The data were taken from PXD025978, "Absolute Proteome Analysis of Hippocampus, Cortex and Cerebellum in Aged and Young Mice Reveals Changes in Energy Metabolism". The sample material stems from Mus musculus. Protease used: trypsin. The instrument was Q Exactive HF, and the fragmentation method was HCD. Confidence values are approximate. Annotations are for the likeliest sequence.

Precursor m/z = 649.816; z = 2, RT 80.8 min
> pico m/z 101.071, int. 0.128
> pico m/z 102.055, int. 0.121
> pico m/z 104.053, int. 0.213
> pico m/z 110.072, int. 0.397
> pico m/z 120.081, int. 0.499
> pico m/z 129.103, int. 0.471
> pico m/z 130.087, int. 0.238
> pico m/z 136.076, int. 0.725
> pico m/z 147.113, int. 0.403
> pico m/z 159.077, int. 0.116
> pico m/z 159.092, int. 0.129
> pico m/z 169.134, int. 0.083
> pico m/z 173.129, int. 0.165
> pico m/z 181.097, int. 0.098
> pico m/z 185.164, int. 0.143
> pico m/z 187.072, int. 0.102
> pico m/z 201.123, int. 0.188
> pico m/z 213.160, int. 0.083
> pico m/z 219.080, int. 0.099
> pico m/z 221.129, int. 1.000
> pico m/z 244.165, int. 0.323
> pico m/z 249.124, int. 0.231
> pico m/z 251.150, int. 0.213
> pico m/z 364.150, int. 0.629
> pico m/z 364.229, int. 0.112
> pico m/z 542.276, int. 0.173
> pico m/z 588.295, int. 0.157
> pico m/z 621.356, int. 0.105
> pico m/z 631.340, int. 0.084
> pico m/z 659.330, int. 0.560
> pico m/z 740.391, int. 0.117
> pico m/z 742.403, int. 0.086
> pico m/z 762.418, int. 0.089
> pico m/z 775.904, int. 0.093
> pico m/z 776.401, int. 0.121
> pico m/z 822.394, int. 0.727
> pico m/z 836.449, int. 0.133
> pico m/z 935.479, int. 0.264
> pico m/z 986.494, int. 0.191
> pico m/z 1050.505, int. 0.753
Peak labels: 219.080 y2, 588.295 y5, 659.330 y6, 822.394 y7, 935.479 y8, 1050.505 y9, 249.124 b2, 364.150 b3, 221.129 a2, 120.081 imm(F), 136.076 imm(Y)
Top candidate: TFDLYANVRPC (firm)
Formula: C58H87N15O17S
Calculated monoisotopic mass: 1297.6125 Da
Matched intensity: 53%
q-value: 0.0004
Protein: Isocitrate dehydrogenase [NAD] subunit alpha, mitochondrial (Idh3a, Q9D6R2)
Peptide ends: one end was not made by the enzyme